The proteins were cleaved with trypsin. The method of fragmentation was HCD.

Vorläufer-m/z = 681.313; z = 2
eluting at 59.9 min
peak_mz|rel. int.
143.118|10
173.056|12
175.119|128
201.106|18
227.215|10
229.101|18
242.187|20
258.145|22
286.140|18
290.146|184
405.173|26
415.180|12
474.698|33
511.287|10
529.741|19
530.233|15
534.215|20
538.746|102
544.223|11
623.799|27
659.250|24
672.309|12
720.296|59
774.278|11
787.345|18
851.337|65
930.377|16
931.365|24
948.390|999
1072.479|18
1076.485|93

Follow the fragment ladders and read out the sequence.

From precursor m/z 681.313 and charge 2+, the neutral mass comes to 1360.611 Da.

y-ion series, C-terminus onward, starting at 19.018 (water plus a proton):
y1 175.119: +156.101 = R
y2 290.146: +115.027 = D
y3 405.173: +115.027 = D
y4 534.215: +129.042 = E
y5 720.296: +186.081 = W
y6 851.337: +131.041 = M
y7 948.390: +97.053 = P
y8 1076.485: +128.095 = K
Delta (MH+ - last y): 285.13 = tentatively E + R, or V + W, order unknown

b series from the N-terminal end, starting value H+ (1.007):
b2 173.056: +172.049 = tentatively D + G, order unknown
b3 286.140: +113.084 = L/I
b5 511.287: +225.147 = tentatively K + P, order unknown
b? 1072.479: +561.192 = unidentified residues
The gap from the last b ion to the whole peptide (MH+, less water) is 271.13, which corresponds to tentatively D + R, order unknown

Reading, N- to C-terminus: {172.049}LKPMWEDDR (unresolved stretches are given as masses). L is written for L/I.

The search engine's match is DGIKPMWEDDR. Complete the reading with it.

172.049: DG, 172.048 by calculation
Its calculated mass is 1360.608 Da, and the precursor gives 1360.611.

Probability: 99%
Interpreted peaks: 175.119 (y1), 290.146 (y2), 405.173 (y3), 534.215 (y4), 720.296 (y5), 851.337 (y6), 948.390 (y7), 474.698 (y7++), 1076.485 (y8), 538.746 (y8++), 623.799 (y10++), 173.056 (b2), 286.140 (b3), 511.287 (b5), 1072.479 (b9), 930.377 (y7-H2O), 931.365 (y7-NH3), 529.741 (y8-H2O++), 530.233 (y8-NH3++), 258.145 (a3), 672.309 (prec-H2O++), 201.106 (PM-CO internal), 229.101 (PM internal), 242.187 (IK internal), 415.180 (PMW internal), 544.223 (PMWE internal), 659.250 (PMWED internal), 774.278 (PMWEDD internal)